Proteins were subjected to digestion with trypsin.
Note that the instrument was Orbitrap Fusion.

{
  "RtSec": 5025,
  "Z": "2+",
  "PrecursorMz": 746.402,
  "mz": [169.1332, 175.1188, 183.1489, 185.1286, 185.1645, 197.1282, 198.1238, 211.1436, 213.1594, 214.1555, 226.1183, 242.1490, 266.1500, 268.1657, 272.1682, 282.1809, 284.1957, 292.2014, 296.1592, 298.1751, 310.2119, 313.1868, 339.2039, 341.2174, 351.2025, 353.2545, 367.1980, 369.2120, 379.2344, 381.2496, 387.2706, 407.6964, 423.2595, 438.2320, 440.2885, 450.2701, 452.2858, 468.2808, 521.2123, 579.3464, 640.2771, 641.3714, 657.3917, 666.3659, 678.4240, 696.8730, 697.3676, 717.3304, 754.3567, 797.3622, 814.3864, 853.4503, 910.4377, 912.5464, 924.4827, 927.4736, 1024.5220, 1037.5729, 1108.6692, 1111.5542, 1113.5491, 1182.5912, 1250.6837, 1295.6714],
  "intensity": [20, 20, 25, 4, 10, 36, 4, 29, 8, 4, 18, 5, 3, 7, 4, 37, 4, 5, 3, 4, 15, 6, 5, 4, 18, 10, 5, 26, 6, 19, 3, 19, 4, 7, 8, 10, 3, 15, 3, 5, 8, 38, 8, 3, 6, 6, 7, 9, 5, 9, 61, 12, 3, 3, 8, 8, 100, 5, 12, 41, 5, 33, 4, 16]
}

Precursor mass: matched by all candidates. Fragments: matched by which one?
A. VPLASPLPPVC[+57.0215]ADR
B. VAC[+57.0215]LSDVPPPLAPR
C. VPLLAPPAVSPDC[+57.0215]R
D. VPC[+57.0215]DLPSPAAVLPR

Option: A; peptide: VPLASPLPPVC[+57.0215]ADR. Match counts for b and y ions: 16 for A, 3 for B, 6 for C and 5 for D.

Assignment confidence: 0.99
Peaks accounted for: 169.1332 a2, 175.1188 y1, 183.1489 int. PL-CO, 185.1286 int. LA, 197.1282 b2, 211.1436 int. PL, 282.1809 int. PLA, 292.2014 b3-H2O, 298.1751 int. SPL, 310.2119 b3, 353.2545 a4, 369.2120 int. PLAS, 381.2496 b4, 407.6964 y7++, 440.2885 a5, 450.2701 b5-H2O, 468.2808 b5, 521.2123 y4, 579.3464 int. PLASPL, 640.2771 int. PPVC[+57.0215]AD, 678.4240 b7, 696.8730 y13++, 717.3304 y6, 797.3622 y7-NH3, 814.3864 y7, 910.4377 y8-NH3, 927.4736 y8, 1024.5220 y9, 1111.5542 y10, 1182.5912 y11, 1295.6714 y12